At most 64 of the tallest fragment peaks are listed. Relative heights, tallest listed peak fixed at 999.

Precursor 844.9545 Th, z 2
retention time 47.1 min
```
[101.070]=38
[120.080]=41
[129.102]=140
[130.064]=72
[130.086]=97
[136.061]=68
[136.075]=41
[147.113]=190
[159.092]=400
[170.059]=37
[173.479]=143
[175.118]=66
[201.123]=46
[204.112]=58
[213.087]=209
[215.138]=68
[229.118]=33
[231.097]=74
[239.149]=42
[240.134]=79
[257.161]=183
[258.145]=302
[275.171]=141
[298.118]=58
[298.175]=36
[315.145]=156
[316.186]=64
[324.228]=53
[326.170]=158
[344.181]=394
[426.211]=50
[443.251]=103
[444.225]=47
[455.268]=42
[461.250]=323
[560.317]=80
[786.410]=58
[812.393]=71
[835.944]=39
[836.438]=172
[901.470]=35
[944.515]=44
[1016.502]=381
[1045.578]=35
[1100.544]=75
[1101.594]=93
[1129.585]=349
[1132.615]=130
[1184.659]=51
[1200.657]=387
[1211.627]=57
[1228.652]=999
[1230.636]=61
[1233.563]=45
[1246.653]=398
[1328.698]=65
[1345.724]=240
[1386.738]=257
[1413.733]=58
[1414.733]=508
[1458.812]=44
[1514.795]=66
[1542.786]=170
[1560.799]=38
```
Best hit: [Acetyl]-STLVNSTRDIVWQK
Reliability: near certain, 99%
Modifications: acetylation on the N-terminus | Chemical formula: C74H121N21O24 | Explained intensity: 85% | Cleavages seen: 11 of 13 | From protein: histidine kinase (K1I37_03725, T0BUN2) | Protein positions: 2-15 | Protein's organism: Alicyclobacillus acidoterrestris | Residues whose order the peaks leave open: S1-T2, T7-R8
Ions assigned: [(1228.65, "b11"), (1414.73, "b12"), (159.09, "immonium W"), (1246.65, "y10"), (344.18, "b3"), (1200.66, "a11"), (1016.50, "b9"), (1129.59, "b10"), (461.25, "y3"), (258.15, "y2-NH3"), (1386.74, "a12"), (1345.72, "y11"), (213.09, "b2-H2O"), (147.11, "y1"), (257.16, "y2-H2O"), (836.44, "precursor-NH3^2+"), (1542.79, "b13"), (326.17, "b3-H2O"), (315.15, "internal WQ"), (275.17, "y2"), (129.10, "y1-H2O"), (1132.62, "y9"), (443.25, "b4"), (130.09, "y1-NH3"), (1101.59, "a10"), (560.32, "y4"), (231.10, "b2"), (215.14, "internal TL"), (1514.80, "a13"), (1328.70, "y11-NH3"), (316.19, "a3"), (1211.63, "b11-NH3"), (444.23, "y3-NH3"), (201.12, "internal DI-CO"), (1458.81, "y12"), (835.94, "precursor-H2O^2+"), (101.07, "immonium Q"), (1045.58, "y8"), (901.47, "b8"), (229.12, "internal DI")]

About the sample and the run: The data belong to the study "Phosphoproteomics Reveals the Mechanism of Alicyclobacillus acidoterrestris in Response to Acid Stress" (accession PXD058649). The sample derives from Alicyclobacillus acidoterrestris. The study asks how the juice-spoilage bacterium Alicyclobacillus acidoterrestris responds to acid stress at the level of protein phosphorylation. Log-phase cells were moved into medium at pH 2.0, 2.5, 3.0 or 4.0 (control) for 20 or 60 minutes and analysed by quantitative phosphoproteomics. Protease used: trypsin. Data were collected with HCD fragmentation on Q Exactive HF.